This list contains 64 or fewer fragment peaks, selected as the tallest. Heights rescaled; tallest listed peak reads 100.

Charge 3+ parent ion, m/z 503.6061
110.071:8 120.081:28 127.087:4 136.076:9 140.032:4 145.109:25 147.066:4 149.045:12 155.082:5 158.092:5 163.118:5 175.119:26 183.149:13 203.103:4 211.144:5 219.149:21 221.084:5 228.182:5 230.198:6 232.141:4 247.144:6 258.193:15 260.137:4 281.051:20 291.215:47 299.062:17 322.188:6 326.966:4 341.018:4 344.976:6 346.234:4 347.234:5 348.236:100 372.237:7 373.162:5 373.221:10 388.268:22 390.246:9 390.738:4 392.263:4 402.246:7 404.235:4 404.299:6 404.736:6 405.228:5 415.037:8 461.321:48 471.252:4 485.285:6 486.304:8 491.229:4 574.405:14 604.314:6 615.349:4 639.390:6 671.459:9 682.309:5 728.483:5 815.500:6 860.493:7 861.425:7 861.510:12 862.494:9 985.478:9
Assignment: VFDGSSTSGPLLGK(itraq4) [very high, 99%]
Modified residues: an iTRAQ 4-plex tag on K14; Formula: C64[13C]3H109N16[15N]O22; Theoretical neutral mass: 1507.8004 Da; Precursor mass error: -2.6 ppm; Explained intensity: 47%; Protein: CUB and zona pellucida-like domain-containing protein 1 (Cuzd1, P70412); Location: 92-105; Neutral mass: 1507.796 Da; Order not fixed by the main ion series: V1-F2, D3-S8
Assignments: 120.081 F immonium | 127.087 internal GP-CO | 145.109 cleaved tag | 155.082 internal GP | 183.149 internal PL-CO | 211.144 internal PL | 219.149 a2 | 247.144 b2 | 291.215 y1 | 348.236 y2 | 461.321 y3 | 574.405 y4 | 671.459 y5 | 728.483 y6

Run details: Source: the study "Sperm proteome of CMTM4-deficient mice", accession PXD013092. The sample material stems from Mus musculus. Sample conditions: material: sperm; itraq mix: Cmtm4 knockout and wild type. Protease used: trypsin. Recorded on Q Exactive.